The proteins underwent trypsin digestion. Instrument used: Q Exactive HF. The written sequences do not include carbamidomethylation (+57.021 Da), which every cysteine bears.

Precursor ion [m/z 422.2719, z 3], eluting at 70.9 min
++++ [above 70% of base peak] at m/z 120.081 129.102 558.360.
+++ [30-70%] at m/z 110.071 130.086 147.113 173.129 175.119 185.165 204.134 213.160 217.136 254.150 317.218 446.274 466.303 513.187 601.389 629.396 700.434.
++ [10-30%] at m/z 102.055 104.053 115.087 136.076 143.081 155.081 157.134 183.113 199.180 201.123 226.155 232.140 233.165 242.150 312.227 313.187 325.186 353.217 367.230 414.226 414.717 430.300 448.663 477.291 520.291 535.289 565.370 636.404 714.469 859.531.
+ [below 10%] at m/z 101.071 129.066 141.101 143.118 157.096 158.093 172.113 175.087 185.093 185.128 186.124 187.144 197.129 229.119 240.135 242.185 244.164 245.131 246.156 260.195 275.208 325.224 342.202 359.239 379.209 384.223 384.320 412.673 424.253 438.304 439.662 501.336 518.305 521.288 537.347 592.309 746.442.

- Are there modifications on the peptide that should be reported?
  No.

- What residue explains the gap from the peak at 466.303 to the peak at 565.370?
  The difference is 99.067, which corresponds to valine (V), residue mass 99.068.

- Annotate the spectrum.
  y1+ +K 147.11 | y2+ +G 204.13 | y3+ +I 317.22 | y4+ +I 430.30 | y5+ +A 501.34 | y6+ +G 558.36 | y7+ +A 629.40 | y8+ +A 700.43 | y11++ +PGV 477.29 | b2+ +VL 213.16 | b3+ +V 312.23 | b5+ +PG 466.30 | b6+ +V 565.37 | b7+ +A 636.40 | y1-H2O+ 129.10 | y1-NH3+ 130.09 | y2-H2O+ 186.12 | a2+ 185.17 | a5+ 438.30 | VAA internal 242.15 | VPG internal 254.15 | AGAI internal 313.19 | PGVA internal 325.19 | VPGV internal 353.22 | LVPG internal 367.23

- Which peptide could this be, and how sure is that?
  VLVPGVAAGAIIGK [very high, 99%]